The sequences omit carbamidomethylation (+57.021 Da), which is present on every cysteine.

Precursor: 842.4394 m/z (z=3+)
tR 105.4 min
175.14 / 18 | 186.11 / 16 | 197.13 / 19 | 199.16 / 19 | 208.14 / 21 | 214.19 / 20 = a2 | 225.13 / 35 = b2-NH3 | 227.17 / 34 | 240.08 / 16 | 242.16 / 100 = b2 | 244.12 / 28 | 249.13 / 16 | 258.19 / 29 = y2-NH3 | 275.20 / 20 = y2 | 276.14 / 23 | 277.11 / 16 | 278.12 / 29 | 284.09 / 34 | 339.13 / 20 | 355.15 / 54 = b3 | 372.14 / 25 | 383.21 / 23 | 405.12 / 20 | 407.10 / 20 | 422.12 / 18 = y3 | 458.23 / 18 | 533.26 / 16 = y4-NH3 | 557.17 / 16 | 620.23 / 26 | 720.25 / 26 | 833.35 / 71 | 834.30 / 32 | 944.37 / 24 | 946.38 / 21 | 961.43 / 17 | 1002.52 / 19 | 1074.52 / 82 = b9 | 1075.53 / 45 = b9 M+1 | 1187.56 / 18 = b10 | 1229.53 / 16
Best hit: IQLYVARDDLPEGVYNEQFKK
Confidence: 0.90
Mods: none; Monoisotopic mass: 2524.2962 Da; Precursor mass error: +0.1 ppm; Cleavages seen: 6 of 20; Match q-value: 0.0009; Source protein: Lysine--tRNA ligase (lysS, Q8XD57); Observed mass: 2524.296 Da

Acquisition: This sample is of Escherichia coli origin. The sample: material: cells. Digestion: trypsin. Spectra were acquired on Orbitrap Fusion Lumos. The fragment scans are low resolution (about ±0.5 m/z).